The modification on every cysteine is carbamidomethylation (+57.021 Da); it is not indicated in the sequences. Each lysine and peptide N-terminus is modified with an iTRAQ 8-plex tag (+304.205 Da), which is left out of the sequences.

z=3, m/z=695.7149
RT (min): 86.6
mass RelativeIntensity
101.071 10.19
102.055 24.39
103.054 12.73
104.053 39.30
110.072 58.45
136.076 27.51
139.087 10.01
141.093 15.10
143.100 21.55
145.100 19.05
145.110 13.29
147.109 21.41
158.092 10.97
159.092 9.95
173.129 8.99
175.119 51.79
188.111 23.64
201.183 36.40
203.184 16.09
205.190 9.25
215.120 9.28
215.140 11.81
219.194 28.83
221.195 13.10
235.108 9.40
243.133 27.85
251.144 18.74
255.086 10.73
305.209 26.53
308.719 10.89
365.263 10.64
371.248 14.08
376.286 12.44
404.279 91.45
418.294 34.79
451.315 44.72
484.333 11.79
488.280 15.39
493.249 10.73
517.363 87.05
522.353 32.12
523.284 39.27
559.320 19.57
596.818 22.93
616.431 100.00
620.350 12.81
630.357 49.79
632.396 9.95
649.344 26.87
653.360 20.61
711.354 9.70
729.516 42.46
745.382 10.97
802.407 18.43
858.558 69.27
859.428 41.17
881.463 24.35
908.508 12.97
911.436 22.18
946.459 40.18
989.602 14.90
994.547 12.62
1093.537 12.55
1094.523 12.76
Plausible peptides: {"LSDFNIIDTLGVGGFGR": "90%"}
PTMs: only the fixed ones
Matched intensity: 13%
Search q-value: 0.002
Protein match: cGMP-dependent protein kinase 1 (PRKG1, Q13976)
Residues: 357-373
Precursor neutral mass: 2084.123 Da
Order not shown by the fragments: S2-D3, F4-N5, I7-L10, G11-V12, G13-G16
Peak labels: 158.092 y1-NH3, 175.119 y1, 305.209 intact tag, 418.294 b1, 493.249 y5, 620.350 b3, 649.344 y7, 881.463 b5, 994.547 b6

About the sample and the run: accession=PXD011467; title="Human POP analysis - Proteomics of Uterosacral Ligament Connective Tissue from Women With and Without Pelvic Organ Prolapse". Material from Homo sapiens was analysed. Experimental condition: material: uterosacral ligament connective tissue. The digest was prepared with trypsin. Tandem mass spectra were obtained on Q Exactive.